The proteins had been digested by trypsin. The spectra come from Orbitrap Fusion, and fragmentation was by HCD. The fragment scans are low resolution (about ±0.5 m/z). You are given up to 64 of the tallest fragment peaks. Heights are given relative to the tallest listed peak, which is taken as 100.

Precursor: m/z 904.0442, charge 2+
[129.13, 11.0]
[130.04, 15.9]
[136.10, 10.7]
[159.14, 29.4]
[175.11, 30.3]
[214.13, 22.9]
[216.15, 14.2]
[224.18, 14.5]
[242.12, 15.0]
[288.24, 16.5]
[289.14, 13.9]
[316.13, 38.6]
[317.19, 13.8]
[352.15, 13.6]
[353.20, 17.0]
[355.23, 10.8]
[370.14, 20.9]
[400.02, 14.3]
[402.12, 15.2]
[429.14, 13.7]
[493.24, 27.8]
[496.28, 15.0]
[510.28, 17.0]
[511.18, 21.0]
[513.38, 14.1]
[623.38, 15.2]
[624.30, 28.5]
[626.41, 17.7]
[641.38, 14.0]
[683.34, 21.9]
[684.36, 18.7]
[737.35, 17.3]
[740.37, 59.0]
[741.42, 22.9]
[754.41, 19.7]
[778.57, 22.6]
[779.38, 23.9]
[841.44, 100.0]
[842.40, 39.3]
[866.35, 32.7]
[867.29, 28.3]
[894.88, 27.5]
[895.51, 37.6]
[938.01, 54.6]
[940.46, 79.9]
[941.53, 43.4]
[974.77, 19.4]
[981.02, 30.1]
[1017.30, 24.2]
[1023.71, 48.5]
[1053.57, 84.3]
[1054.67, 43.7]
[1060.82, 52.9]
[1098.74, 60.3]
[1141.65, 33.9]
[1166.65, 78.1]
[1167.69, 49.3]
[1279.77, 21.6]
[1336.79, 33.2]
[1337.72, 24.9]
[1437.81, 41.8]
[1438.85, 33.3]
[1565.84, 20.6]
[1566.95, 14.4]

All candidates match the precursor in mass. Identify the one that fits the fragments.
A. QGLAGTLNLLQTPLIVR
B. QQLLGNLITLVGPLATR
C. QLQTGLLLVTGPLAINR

C.

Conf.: secure
Assigned peaks:
m/z 175.11: y1+ +R
m/z 289.14: y2+ +N
m/z 402.12: y3+ +I
m/z 683.34: y6+ +PLA
m/z 740.37: y7+ +G
m/z 841.44: y8+ +T
m/z 940.46: y9+ +V
m/z 1053.57: y10+ +L
m/z 1166.65: y11+ +L
m/z 1279.77: y12+ +L
m/z 1336.79: y13+ +G
m/z 1437.81: y14+ +T
m/z 1565.84: y15+ +Q
m/z 242.12: b2+ +QL
m/z 370.14: b3+ +Q
m/z 641.38: b6+ +TGL
m/z 754.41: b7+ +L
m/z 224.18: b2-H2O+
m/z 352.15: b3-H2O+
m/z 353.20: b3-NH3+
m/z 510.28: b5-H2O+
m/z 511.18: b5-NH3+
m/z 623.38: b6-H2O+
m/z 624.30: b6-NH3+
m/z 737.35: b7-NH3+
m/z 214.13: a2+
m/z 894.88: p-H2O++
m/z 741.42: y7+ M+1
m/z 842.40: y8+ M+1
m/z 941.53: y9+ M+1
m/z 1054.67: y10+ M+1
m/z 1167.69: y11+ M+1
m/z 1337.72: y13+ M+1
m/z 1438.85: y14+ M+1
m/z 1566.95: y15+ M+1